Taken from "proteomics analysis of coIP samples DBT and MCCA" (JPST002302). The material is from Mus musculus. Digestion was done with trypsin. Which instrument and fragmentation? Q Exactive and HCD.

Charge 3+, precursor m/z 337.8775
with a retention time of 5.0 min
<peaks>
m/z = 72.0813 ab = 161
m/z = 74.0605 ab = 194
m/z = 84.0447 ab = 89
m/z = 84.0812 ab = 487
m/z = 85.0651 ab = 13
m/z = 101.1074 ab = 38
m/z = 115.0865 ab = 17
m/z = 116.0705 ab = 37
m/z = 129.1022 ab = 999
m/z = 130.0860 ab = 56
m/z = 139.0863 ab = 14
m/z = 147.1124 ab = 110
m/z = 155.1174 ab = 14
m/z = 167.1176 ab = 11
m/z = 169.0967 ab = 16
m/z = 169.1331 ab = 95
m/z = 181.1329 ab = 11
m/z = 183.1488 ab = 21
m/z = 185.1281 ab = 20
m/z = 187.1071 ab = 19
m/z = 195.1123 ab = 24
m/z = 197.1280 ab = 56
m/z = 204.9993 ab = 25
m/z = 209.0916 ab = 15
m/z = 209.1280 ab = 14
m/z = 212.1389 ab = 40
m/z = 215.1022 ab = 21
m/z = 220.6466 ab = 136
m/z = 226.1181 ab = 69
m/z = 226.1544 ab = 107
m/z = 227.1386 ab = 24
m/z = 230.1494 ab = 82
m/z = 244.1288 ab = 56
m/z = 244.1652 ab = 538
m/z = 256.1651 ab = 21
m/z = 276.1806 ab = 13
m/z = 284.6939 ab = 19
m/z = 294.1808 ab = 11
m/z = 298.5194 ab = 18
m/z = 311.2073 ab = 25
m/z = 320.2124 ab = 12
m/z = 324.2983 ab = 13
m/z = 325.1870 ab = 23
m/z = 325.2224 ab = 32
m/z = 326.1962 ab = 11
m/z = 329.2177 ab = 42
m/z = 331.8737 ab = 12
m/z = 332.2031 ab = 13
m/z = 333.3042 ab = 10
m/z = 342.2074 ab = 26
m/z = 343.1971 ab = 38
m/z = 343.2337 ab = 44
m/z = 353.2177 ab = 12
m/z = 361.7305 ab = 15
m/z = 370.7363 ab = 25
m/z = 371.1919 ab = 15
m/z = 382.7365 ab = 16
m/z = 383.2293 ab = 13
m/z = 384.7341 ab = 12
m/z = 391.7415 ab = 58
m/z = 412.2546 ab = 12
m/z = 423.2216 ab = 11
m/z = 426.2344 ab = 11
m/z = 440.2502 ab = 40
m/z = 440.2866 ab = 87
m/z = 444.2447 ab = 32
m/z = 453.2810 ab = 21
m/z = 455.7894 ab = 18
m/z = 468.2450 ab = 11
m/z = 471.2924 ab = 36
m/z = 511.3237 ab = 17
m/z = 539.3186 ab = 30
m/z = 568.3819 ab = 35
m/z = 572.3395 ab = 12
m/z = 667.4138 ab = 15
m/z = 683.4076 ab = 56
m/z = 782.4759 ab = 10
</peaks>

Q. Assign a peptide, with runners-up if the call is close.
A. KTPK[Acetyl]TAVPK - 0.90

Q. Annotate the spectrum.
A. 72.0813 Imm-V | 74.0605 y1++ | 84.0812 Imm-K-NH3 | 101.1074 a1 | 129.1022 y1-H2O | 130.0860 y1-NH3 | 147.1124 y1 | 212.1389 b2-H2O | 226.1544 y2-H2O | 227.1386 y2-NH3 | 230.1494 b2 | 244.1652 y2 | 325.1870 int. K[Acetyl]TA-H2O | 325.2224 y3-H2O | 326.1962 b6-H2O++ | 331.8737 precursor-H2O+++ | 332.2031 precursor-NH3+++ | 343.1971 int. K[Acetyl]TA | 343.2337 y3 | 382.7365 y7-H2O++ | 383.2293 y7-NH3++ | 384.7341 b7++ | 391.7415 y7++ | 440.2502 int. PK[Acetyl]TA | 539.3186 int. PK[Acetyl]TAV | 667.4138 y6-H2O | 782.4759 y7

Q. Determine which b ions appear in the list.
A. b2 and b7.

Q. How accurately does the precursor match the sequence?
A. The expected m/z is 337.8781, making the error -1.7 ppm.